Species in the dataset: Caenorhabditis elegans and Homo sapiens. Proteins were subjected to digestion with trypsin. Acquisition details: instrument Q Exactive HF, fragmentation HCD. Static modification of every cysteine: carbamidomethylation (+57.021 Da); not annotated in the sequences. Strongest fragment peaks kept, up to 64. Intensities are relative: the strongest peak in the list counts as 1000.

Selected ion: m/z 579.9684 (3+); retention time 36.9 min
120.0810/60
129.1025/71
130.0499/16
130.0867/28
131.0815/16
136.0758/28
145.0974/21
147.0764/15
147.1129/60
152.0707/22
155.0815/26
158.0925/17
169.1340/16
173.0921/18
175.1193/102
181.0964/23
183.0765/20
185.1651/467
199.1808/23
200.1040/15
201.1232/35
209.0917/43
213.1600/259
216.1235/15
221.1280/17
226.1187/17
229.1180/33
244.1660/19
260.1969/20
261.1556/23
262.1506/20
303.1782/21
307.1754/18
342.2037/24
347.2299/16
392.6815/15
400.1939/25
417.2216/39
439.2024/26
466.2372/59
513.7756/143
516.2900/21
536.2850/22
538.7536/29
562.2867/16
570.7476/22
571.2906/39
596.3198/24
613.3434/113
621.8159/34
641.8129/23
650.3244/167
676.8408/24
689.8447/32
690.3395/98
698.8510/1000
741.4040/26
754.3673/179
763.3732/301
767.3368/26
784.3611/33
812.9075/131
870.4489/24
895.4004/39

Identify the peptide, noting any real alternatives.
* IVEPGTDREQPVNQR	very strong

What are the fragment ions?
* 698.8510 = y12^2
* 185.1651 = a2
* 763.3732 = y13^2
* 213.1600 = b2
* 754.3673 = y13-H2O^2
* 650.3244 = y11^2
* 513.7756 = y8^2
* 812.9075 = y14^2
* 613.3434 = y5
* 175.1193 = y1
* 690.3395 = y12-NH3^2
* 466.2372 = y12^3
* 571.2906 = y9^2
* 417.2216 = y3
* 201.1232 = int(VE-CO)
* 621.8159 = y10^2
* 229.1180 = int(VE)
* 689.8447 = y12-H2O^2
* 155.0815 = int(PG)
* 741.4040 = y6
* 400.1939 = y3-NH3
* 596.3198 = y5-NH3
* 342.2037 = b3
* 870.4489 = y7
* 641.8129 = y11-NH3^2
* 516.2900 = y4
* 303.1782 = y2
* 307.1754 = y5^2
* 158.0925 = y1-NH3
* 226.1187 = int(QP)
* 562.2867 = y9-H2O^2